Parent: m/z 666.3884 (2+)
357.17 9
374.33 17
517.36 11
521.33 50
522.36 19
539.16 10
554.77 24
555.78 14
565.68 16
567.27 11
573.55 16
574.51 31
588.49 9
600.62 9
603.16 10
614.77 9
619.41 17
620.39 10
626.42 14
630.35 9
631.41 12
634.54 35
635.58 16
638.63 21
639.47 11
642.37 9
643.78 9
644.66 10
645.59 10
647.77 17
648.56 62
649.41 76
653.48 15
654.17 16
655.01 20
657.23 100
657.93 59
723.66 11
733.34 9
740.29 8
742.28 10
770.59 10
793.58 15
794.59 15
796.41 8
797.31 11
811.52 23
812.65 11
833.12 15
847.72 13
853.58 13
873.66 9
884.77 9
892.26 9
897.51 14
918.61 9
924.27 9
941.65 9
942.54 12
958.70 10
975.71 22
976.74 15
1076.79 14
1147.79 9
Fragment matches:
mz,ion
374.33,y3 +VQK
521.33,y4 +F
634.54,y5 +L
733.34,y6 +V
847.72,y7 +N
918.61,y8 +A
975.71,y9 +G
1076.79,y10 +T
1147.79,y11 +A
574.51,y11++
357.17,b4
811.52,b9
958.70,b10 +F
793.58,b9-H2O
941.65,b10-NH3
657.23,precursor-H2O++
522.36,y4 13C
635.58,y5 13C
812.65,b9 13C
976.74,y9 13C
Candidate peptides:
  IAATGANVLFVQK (confidence 99%)
Calculated mass: 1330.7609 Da
Precursor mass error: +1.0 ppm
Explained intensity: 39%

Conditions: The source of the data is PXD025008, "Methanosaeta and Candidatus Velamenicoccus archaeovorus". Conditions of this sample: run type: fraction series; organism: Methanosaeta and Candidatus Velamenicoccus archaeovorus (enrichment culture); material: cells; medium: methanogenic medium with limonene as carbon source; fraction: gel slice 01. enzyme=trypsin. The instrument was LTQ Orbitrap Velos, and the fragmentation method was CID. Fragments were measured at unit resolution, so match them within 0.5 m/z.